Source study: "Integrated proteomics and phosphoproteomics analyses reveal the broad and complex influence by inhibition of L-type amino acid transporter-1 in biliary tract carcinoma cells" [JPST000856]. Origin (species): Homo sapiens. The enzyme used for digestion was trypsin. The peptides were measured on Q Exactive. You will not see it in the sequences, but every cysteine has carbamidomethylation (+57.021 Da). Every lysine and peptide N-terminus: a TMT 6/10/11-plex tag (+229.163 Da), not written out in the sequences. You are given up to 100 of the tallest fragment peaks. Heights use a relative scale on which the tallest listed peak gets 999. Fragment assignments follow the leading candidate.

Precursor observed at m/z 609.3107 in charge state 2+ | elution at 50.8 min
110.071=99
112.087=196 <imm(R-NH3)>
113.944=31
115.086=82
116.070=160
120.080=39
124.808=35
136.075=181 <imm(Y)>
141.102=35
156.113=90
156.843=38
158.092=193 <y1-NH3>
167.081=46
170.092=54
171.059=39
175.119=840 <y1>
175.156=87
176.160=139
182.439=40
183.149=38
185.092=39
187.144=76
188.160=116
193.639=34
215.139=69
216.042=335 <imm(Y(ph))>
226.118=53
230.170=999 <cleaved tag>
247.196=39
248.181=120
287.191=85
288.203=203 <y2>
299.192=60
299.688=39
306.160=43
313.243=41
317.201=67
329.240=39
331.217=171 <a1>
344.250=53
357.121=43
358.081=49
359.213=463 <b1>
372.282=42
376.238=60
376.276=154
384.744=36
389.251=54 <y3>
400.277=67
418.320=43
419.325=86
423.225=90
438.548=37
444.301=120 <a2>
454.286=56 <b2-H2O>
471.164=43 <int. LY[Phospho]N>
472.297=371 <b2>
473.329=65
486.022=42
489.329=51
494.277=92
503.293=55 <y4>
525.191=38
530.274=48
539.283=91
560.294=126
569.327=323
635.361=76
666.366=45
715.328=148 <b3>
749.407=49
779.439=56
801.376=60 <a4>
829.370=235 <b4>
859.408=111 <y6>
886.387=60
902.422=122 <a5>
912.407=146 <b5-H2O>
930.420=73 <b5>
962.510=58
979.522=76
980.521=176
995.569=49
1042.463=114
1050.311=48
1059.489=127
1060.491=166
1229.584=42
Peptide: ELY[Phospho]NTIR
How sure: likely
Could also be: EIY[Phospho]NTIR [long shot]
The sequence fits with Ile and with Leu.